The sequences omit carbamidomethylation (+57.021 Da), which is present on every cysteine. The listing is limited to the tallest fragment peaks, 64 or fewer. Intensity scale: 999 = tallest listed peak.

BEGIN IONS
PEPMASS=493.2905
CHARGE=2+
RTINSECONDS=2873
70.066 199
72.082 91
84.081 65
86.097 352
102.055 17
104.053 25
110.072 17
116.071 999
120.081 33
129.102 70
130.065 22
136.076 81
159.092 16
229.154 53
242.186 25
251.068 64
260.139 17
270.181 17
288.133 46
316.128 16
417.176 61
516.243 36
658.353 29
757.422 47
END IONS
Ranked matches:
1. LKTWEVLP [highly likely, 95%]
PTMs: none
Chemical formula: C48H76N10O12
Monoisotopic mass: 984.5644 Da
Mass error: +2.1 ppm
Explained intensity: 86%
Bonds covered: 4 of 7
Protein match: Small ribosomal subunit protein uS17 (rpsQ, B8H4E3)
Protein positions: 68-75
Species: Caulobacter vibrioides
Peptide ends: one end was not made by the enzyme
Order not shown by the fragments: L1-K2, T3-E5
Ion assignments: 116.071 = y(1), 229.154 = y(2), 242.186 = b(2), 658.353 = b(5), 757.422 = b(6), 260.139 = int. TW-CO, 288.133 = int. TW, 316.128 = int. WE, 417.176 = int. TWE, 516.243 = int. TWEV, 70.066 = imm. P, 72.082 = imm. V, 84.081 = imm. K-NH3, 86.097 = imm. L/I, 102.055 = imm. E, 159.092 = imm. W

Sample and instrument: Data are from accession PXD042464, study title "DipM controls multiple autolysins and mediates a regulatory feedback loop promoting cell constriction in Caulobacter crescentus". Sample source (organism): Caulobacter vibrioides. The protease used was trypsin. The instrument was Q Exactive Plus, and the fragmentation method was HCD.